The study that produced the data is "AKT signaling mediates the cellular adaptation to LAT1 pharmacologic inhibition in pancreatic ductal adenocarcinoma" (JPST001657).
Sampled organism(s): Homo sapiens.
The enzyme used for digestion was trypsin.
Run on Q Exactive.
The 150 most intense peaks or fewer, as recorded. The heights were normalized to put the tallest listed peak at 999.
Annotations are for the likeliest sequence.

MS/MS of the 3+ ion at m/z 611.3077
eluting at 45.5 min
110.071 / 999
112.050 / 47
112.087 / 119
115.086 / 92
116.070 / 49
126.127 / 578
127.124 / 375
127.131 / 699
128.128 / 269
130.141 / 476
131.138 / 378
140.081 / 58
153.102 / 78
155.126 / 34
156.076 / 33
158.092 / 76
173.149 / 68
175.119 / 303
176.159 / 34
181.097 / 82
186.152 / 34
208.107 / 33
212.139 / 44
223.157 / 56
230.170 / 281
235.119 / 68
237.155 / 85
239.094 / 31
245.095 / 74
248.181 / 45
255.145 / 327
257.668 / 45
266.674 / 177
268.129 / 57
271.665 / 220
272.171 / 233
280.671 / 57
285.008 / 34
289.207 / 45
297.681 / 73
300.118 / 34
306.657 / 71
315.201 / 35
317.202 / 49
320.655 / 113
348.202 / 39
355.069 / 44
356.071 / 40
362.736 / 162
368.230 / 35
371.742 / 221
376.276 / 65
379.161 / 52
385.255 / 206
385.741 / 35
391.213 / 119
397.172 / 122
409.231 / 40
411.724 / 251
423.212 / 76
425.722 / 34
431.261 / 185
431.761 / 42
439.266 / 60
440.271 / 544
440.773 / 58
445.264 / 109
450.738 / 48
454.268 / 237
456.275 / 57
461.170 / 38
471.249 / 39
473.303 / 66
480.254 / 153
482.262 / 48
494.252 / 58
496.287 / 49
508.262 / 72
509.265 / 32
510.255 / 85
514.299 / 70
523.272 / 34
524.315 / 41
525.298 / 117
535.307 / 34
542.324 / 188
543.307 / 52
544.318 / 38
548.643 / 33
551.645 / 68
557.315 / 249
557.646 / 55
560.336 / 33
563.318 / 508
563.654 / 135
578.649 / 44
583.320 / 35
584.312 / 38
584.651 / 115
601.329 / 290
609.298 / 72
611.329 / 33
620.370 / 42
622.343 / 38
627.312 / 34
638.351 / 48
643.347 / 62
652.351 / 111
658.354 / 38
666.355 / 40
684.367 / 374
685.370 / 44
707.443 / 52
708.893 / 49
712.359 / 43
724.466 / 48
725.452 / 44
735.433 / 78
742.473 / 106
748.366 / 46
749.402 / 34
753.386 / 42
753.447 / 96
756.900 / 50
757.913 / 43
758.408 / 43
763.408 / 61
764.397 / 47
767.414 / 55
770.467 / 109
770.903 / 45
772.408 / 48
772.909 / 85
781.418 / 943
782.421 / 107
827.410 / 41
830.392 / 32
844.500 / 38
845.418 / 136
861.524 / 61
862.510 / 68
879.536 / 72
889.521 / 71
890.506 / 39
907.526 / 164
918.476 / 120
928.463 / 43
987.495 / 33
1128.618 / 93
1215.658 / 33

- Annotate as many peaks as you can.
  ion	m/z
Imm-H	110.071
Imm-R-NH3	112.087
reporter ion	126.127
reporter ion	127.124
reporter ion	127.131
reporter ion	128.128
reporter ion	130.141
reporter ion	131.138
y1-NH3	158.092
y1	175.119
tag ion	230.170
b2^2	237.155
y2-NH3	255.145
b3-H3PO4^2	271.665
y2	272.171
a1	289.207
b1	317.202
b3^2	320.655
int. PLH	348.202
y3-NH3	368.230
y3	385.255
y7-CH4SO^2	391.213
y7^2	423.212
b5^2	425.722
b6-H3PO4^2	445.264
b2-NH3	456.275
int. PM[Oxidation]SE	461.170
b2	473.303
b6^2	494.252
y4-H2O	496.287
y4	514.299
b3-H3PO4	542.324
precursor-H3PO4^3	578.649
y5-H2O	583.320
y5	601.329
y6-CH4SO	684.367
y6-CH4SO iso1	685.370
y6	748.366
y7-CH4SO	781.418
y7-CH4SO iso1	782.421
y7-H2O	827.410
y7	845.418
b6-H3PO4	889.521
y8-CH4SO	918.476
b6	987.495
y10-CH4SO	1128.618

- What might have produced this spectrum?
  1. [TMT6plex]-SRS[Phospho]PLHPM[Oxidation]SEIPR, 99%

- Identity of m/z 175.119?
  The signal at m/z 175.119 corresponds to y1, namely the last residue (R), charge 1+.

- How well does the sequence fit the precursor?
  The theoretical value, m/z 611.3078, yields a relative error of -0.1 ppm.